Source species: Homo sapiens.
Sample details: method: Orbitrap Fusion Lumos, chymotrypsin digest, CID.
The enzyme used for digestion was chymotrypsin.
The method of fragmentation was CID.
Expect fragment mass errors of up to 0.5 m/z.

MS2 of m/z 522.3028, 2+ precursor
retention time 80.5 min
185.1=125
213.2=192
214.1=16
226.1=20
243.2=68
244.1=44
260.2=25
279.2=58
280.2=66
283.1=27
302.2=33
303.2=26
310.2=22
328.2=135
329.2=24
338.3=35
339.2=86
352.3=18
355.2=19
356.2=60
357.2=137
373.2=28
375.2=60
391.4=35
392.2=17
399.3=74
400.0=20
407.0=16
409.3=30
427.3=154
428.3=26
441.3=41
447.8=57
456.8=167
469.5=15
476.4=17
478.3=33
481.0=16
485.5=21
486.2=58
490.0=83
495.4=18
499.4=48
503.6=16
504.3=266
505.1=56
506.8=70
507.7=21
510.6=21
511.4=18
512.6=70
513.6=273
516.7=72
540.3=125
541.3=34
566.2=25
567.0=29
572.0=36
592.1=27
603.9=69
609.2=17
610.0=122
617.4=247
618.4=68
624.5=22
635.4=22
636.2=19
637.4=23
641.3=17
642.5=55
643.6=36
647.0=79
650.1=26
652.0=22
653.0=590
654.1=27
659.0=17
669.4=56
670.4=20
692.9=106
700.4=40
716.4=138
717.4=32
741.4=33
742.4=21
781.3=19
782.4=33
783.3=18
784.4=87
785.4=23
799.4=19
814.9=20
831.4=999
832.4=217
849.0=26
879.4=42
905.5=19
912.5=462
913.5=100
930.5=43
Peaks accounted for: 185.1 a2; 213.2 b2; 243.2 y2-NH3; 260.2 y2; 310.2 b3-H2O; 328.2 b3; 357.2 y3-H2O; 375.2 y3; 399.3 a4; 409.3 b4-H2O; 427.3 b4; 428.3 b4 13C; 456.8 b8 2+ or y8-H2O 2+; 504.3 y4; 505.1 y4 13C; 513.6 precursor-H2O 2+; 540.3 b5; 541.3 b5 13C; 617.4 y5; 618.4 y5 13C; 669.4 b6; 670.4 b6 13C; 716.4 y6; 717.4 y6 13C; 784.4 b7; 785.4 b7 13C; 831.4 y7; 832.4 y7 13C; 912.5 b8; 930.5 y8
Suggested sequence: LVDVLEDKL
Confidence in the match: weak
Other candidates: LVDVIEDKL [weak]
Precursor neutral mass: 1042.591 Da